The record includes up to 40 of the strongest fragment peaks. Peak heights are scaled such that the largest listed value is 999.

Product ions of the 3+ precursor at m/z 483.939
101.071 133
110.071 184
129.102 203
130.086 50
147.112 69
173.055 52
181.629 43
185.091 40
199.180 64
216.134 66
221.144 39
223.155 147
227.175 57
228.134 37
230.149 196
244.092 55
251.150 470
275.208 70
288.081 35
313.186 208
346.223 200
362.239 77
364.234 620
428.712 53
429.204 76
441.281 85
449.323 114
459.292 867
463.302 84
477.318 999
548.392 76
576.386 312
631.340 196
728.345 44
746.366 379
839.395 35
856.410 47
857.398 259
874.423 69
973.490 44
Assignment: HLIIVQDGDPSKK, very high, 99%
Theoretical neutral mass: 1448.7987 Da
Intensity explained: 97%
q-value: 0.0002
Source protein: UDP-arabinopyranose mutase 2 (RGP2, Q9LFW1)
Taxon: Arabidopsis thaliana
Termini: one end was not made by the enzyme
Order not shown by the fragments: H1-L2, G8-D9
Labelled peaks:
147.112  y1+
275.208  y2+
362.239  y3+
459.292  y4+
230.149  y4++
631.340  y6+
746.366  y7+
874.423  y8+
973.490  y9+
251.150  b2+
364.234  b3+
477.318  b4+
576.386  b5+
129.102  y1-H2O+
130.086  y1-NH3+
441.281  y4-H2O+
221.144  y4-H2O++
856.410  y8-H2O+
857.398  y8-NH3+
428.712  y8-H2O++
429.204  y8-NH3++
346.223  b3-H2O+
223.155  a2+
449.323  a4+
548.392  a5+
173.055  int(DG)
185.091  int(PS)
199.180  int(LI-CO)
216.134  int(SK)
227.175  int(LI)
228.134  int(VQ)
244.092  int(QD)
288.081  int(DGD)
313.186  int(PSK)
101.071  imm(Q)
110.071  imm(H)

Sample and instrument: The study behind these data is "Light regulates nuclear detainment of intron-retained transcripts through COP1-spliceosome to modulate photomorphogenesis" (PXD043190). This one is from Arabidopsis thaliana. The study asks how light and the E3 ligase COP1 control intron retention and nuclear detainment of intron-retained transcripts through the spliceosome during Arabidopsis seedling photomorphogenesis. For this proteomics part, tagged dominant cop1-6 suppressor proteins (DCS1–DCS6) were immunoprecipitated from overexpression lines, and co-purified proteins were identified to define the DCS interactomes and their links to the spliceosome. Recorded for this sample: genotype: DCS2 overexpression (YFP tag); treatment: immunoprecipitation bait DCS2 (YFP tag). The digesting enzyme was trypsin. The mass spectrometer used was Orbitrap Fusion, with HCD as the fragmentation method.